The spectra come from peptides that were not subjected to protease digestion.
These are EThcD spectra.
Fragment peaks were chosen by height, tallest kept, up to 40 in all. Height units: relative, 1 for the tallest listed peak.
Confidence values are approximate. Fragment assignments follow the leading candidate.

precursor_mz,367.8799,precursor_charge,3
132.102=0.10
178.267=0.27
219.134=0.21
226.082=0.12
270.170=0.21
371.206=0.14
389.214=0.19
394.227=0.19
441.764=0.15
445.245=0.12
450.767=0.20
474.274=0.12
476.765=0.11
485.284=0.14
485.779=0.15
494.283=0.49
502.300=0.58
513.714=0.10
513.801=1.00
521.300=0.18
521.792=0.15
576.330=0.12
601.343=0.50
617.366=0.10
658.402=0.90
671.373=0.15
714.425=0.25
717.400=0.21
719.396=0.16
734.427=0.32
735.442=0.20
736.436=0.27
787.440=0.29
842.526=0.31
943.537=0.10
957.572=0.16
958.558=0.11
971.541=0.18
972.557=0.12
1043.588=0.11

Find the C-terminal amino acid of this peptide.
Leucine or isoleucine, i.e. L/I.

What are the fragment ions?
{"y1": 132.102, "y2": 219.134, "b2-H2O": 226.082, "c3": 389.214, "c6^2": 394.227, "z4": 445.245, "c7^2": 450.767, "b8-H2O^2": 476.765, "c8^2": 494.283, "c4": 502.300, "z5": 601.343, "y5": 617.366, "c5": 658.402, "z6": 714.425, "c6": 787.440, "z7": 842.526, "z8+H": 957.572}

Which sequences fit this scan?
ENKLREISL
Posterior probability: 99%
Competing matches: none close

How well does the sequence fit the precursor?
By calculation the m/z is 367.8803, which means an error of -1.0 ppm.